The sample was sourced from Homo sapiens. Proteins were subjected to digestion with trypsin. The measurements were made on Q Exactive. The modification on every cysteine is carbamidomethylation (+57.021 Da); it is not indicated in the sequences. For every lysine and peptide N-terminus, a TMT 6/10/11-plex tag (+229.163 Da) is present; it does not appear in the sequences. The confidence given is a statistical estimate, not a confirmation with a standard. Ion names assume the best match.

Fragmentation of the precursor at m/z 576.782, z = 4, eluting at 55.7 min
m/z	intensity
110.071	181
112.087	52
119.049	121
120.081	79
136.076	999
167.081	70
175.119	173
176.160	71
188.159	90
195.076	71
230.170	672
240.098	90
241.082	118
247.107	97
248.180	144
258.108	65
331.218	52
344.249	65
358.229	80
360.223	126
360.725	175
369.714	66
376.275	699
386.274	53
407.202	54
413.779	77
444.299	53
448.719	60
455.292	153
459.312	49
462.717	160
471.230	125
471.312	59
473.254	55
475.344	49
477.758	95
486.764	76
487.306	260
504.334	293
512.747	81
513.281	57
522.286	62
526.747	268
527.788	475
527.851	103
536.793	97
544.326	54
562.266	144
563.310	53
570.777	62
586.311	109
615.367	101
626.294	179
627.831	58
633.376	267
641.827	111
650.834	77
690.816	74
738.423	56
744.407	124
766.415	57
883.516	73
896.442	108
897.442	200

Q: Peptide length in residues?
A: It has 14 residues.

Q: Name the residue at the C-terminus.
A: That is lysine (K).

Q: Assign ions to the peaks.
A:
112.087 → immonium R-NH3
136.076 → immonium Y
230.170 → whole tag
240.098 → internal-QE-H2O
258.108 → internal-QE
376.275 → y1
386.274 → b1
455.292 → b2-H3PO4
462.717 → b5++
477.758 → b6-H3PO4++
487.306 → y2-NH3
504.334 → y2
513.281 → b7-H3PO4++
526.747 → b6++
562.266 → b7++
615.367 → y3-H2O
626.294 → b8++
633.376 → y3
641.827 → b9-H3PO4++
690.816 → b9++
744.407 → y4-NH3

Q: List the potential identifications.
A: RS[Phospho]WGQQAQEYQEQK
How sure: 99%

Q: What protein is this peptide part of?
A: F-actin-uncapping protein LRRC16A (CARMIL1, Q5VZK9), residues 1330 to 1343.

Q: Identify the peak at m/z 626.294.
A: m/z 626.294 is identified as b8++, representing the first 8 residues (RSWGQQAQ), charge 2+.